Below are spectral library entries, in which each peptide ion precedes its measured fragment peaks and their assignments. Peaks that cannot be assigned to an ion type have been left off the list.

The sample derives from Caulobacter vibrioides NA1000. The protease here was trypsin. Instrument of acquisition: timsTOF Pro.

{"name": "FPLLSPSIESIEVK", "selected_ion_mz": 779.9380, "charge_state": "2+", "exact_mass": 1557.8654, "msms": [[358.209, 76, "b3"], [375.227, 26, "y3"], [429.237, 23, "int. SIEV"], [443.297, 107, "a4"], [471.292, 31, "b4"], [488.312, 21, "y4"], [514.250, 23, "int. PSIES"], [558.326, 146, "b5"], [704.382, 28, "y6"], [817.455, 33, "y7"], [1001.550, 41, "y9"], [1088.581, 166, "y10"], [1411.803, 142, "y13"], [1558.874, 999, "precursor"]]}
P(correct): 99%

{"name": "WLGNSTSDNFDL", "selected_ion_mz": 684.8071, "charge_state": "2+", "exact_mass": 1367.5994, "msms": [[247.128, 272, "y2"], [262.119, 283, "int. NF"], [263.103, 695, "int. FD"], [300.169, 478, "b2"], [304.114, 275, "int. TSD"], [394.196, 240, "y3"], [471.234, 387, "b4"], [558.268, 379, "b5"], [641.302, 550, "b6-H2O"], [642.294, 446, "b6-NH3"], [659.310, 764, "b6"], [861.367, 582, "b8"], [957.388, 980, "b9-H2O"], [975.424, 657, "b9"], [1094.484, 235, "a10"], [1104.465, 612, "b10-H2O"], [1122.497, 443, "b10"], [1220.485, 566, "b11-NH3"], [1237.522, 999, "b11"]]}
P(correct): 99%

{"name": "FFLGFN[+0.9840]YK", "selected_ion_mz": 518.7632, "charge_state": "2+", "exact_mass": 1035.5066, "msms": [[267.150, 264, "a2"], [295.139, 162, "b2"], [310.173, 348, "y2"], [425.200, 182, "y3"], [465.252, 63, "b4"], [572.269, 175, "y4"], [629.295, 744, "y5"], [742.375, 999, "y6"], [889.454, 226, "y7"]]}
P(correct): 99%

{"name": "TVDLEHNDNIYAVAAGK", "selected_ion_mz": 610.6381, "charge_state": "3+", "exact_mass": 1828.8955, "msms": [[235.109, 28, "int. YA"], [275.171, 57, "y3"], [316.155, 33, "b3"], [346.208, 180, "y4"], [445.278, 134, "y5"], [516.310, 313, "y6"], [519.729, 65, "b9²⁺"], [576.269, 95, "b10²⁺"], [636.822, 113, "y12²⁺"], [679.379, 648, "y7"], [701.341, 27, "y13²⁺"], [748.880, 25, "y14-H2O²⁺"], [791.373, 43, "b7-H2O"], [924.414, 38, "b8"], [1021.426, 112, "b9-NH3"], [1038.450, 291, "b9"], [1135.578, 64, "y11"], [1255.605, 55, "y12-NH3"], [1383.653, 52, "y13-H2O"], [1514.755, 98, "y14"], [1612.766, 209, "y15-NH3"], [1629.791, 999, "y15"], [1728.857, 110, "y16"]]}
P(correct): 99%